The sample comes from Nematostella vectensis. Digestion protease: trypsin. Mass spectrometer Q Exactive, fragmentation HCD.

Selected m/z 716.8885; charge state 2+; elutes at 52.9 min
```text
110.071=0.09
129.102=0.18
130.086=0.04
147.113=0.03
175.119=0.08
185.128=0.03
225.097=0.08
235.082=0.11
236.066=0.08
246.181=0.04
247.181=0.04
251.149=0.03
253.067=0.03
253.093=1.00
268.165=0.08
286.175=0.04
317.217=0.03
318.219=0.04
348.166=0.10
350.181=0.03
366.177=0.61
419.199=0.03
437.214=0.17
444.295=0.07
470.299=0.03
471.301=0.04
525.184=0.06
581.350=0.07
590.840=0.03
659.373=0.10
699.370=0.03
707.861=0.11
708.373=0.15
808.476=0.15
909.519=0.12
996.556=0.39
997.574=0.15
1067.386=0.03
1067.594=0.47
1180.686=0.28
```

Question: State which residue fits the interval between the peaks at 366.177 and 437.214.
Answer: Taking the difference yields 71.037, in agreement with alanine (A), residue mass 71.037.

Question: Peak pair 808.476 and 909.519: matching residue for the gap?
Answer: The spacing of 101.043 matches threonine (T), whose residue mass is 101.048.

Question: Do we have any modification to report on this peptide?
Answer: No, none to report.

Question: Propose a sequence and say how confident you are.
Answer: DHLASTGGLHGLVR
Match confidence: secure, 99%
Could also be: none

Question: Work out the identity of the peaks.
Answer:
- H immonium, 110.071
- y_1, 175.119
- int LA, 185.128
- a_2, 225.097
- b_2-H2O, 235.082
- int HL, 251.149
- b_2, 253.093
- b_3-H2O, 348.166
- b_3, 366.177
- b_4-H2O, 419.199
- b_4, 437.214
- y_4, 444.295
- y_5, 581.350
- y_12^2, 590.840
- y_13^2, 659.373
- parent-NH3^2, 708.373
- y_8, 808.476
- y_9, 909.519
- y_10, 996.556
- y_11, 1067.594
- y_12, 1180.686

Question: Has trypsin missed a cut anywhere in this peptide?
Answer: The peptide contains none.